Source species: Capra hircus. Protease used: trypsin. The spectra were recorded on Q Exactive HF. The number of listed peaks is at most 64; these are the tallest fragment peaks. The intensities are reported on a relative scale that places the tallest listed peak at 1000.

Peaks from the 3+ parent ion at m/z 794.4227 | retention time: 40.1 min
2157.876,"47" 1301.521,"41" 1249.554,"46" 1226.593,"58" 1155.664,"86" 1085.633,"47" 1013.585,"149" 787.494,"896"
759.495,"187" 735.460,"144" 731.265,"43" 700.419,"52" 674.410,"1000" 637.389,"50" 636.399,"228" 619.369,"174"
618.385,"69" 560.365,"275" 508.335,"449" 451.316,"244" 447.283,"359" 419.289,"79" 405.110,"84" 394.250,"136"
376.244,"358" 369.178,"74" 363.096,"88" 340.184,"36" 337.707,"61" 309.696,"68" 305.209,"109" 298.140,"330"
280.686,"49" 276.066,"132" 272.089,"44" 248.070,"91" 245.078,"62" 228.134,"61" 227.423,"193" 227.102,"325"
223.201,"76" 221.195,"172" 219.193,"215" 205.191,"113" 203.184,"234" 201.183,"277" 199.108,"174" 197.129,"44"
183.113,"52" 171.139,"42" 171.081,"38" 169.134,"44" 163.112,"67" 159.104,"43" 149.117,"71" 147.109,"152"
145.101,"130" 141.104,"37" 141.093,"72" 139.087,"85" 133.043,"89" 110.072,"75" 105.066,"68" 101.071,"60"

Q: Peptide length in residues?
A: 17 residues.

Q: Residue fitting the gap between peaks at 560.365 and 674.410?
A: The gap is 114.045, which matches asparagine (N), residue mass 114.043.

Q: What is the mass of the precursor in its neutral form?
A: 2380.246 Da, where the mass equals 3 times (m/z − 1.00728).

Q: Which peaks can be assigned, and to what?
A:
674.410 → b4
787.494 → b5
508.335 → y2
447.283 → b2
376.244 → b1
298.140 → PEA internal
227.102 → PE internal
560.365 → b3
451.316 → y1
636.399 → y3
759.495 → a5
619.369 → y3-NH3
199.108 → PE-CO internal
1013.585 → b7
735.460 → y4
305.209 → tag ion
248.070 → SC[Carbamidomethyl] internal
133.043 → C(cam) immonium
363.096 → SC[Carbamidomethyl]D internal
1155.664 → b9
419.289 → a2
618.385 → y3-H2O
228.134 → LN internal
101.071 → Q immonium
1226.593 → y8
340.184 → LPE internal

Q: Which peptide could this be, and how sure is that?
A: [iTRAQ8plex]-AALNLPEAASC[Carbamidomethyl]DEVQGK[iTRAQ8plex]
Chance of being right: 0.99

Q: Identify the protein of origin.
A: DNA-directed RNA polymerase subunit (POLR1A, A0A452F461), residues 835 to 851.

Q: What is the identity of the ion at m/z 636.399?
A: m/z 636.399 represents y3, namely the last 3 residues (QGK), charge 1+.